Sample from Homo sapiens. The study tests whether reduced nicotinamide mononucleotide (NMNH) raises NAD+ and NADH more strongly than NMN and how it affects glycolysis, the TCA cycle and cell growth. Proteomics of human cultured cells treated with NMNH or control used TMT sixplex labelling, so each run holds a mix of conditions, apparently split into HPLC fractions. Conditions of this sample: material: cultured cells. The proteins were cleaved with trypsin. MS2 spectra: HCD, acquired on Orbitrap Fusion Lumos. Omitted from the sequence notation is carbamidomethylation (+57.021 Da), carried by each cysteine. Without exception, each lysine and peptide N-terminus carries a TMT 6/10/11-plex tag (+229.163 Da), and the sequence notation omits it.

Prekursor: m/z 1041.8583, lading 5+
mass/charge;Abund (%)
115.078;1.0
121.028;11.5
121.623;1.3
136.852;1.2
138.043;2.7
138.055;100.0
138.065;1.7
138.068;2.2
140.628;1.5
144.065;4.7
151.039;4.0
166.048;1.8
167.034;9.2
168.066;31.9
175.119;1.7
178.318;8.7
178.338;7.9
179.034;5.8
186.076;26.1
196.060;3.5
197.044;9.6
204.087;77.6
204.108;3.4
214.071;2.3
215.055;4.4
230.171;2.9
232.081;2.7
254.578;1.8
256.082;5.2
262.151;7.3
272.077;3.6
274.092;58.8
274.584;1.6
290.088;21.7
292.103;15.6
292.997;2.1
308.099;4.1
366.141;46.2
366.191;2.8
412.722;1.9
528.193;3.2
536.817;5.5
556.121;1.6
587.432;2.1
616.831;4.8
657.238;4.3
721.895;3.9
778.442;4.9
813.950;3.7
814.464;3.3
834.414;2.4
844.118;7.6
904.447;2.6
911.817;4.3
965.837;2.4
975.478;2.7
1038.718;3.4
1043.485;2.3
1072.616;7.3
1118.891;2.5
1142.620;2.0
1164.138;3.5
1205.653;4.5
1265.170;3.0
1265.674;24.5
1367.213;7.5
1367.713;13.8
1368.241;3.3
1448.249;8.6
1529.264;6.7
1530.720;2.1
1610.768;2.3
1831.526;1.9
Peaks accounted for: y1 +R (175.119), y2 +S (262.151), b1 +K (587.432), b5 (1072.616), b5^2 (536.817), b6^2 +C (616.831), b8^2 +PL (721.895), b9^2 +L (778.442), b10^2 +A (813.950), HexNAc fragment (138.055), HexNAc fragment (144.065), HexNAc-2H2O (168.066), HexNAc-H2O (186.076), HexNAc (204.087), NeuAc-H2O (274.092), NeuGc-H2O (290.088), NeuAc (292.103), NeuGc (308.099), HexHexNAc (366.141), Hex2HexNAc (528.193), HexHexNAcNeuAc (657.238), Y1^3 (844.118), Y2^3 (911.817), Y3^3 (965.837), Y0^2 (1164.138), Y1^2 (1265.674), Y2^2 (1367.213), Y3^2 (1448.249), Y4^2 (1529.264), intact tag (230.171), Y2^2 M+1 (1367.713)
Putative peptide: KLCPDCPLLAPLN(+2876.99)DSR picked at isotope +1 [0.90]
PTMs: an N-glycan of composition HexNAc5Hex6NeuAc2NeuGc1 on N13
Monoisotopic mass: 5203.2493 Da
Intensity explained: 78%
Bonds covered: 8 of 15
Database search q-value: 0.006
Protein: Alpha-2-HS-glycoprotein (AHSG, P12763)
Observed mass: 5204.255 Da (M+1 peak)